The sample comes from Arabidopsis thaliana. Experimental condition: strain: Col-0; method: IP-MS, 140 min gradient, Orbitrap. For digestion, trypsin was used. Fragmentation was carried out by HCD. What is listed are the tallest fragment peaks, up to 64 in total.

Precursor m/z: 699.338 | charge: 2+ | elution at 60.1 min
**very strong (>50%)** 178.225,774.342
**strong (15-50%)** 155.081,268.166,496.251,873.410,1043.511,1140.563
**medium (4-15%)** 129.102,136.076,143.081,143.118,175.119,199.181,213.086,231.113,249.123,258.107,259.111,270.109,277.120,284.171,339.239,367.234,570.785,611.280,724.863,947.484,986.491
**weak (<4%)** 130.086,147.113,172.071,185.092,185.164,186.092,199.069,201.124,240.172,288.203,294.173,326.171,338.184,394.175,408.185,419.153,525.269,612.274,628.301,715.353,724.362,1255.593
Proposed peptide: AADPGLVYDASYR
Posterior probability: 0.99
Other possibilities: none
Theoretical neutral mass: 1396.6623 Da
Explained intensity: 62%
Bond coverage: 10 of 12
Neutral mass: 1396.661 Da
Order taken from the database: A10-S11
Fragment ions: immonium Y 136.076; b2 143.081; int PG 155.081; y1 175.119; int DP-28 185.092; int DP 213.086; b3 258.107; int PGL 268.166; int DPG 270.109; y2 338.184; int PGLV 367.234; b5-18 394.175; y3-17 408.185; y4 496.251; b6 525.269; y10^2 570.785; y5 611.280; y11^2 628.301; y6 774.342; y7 873.410; y8 986.491; y9 1043.511; y10 1140.563; y11 1255.593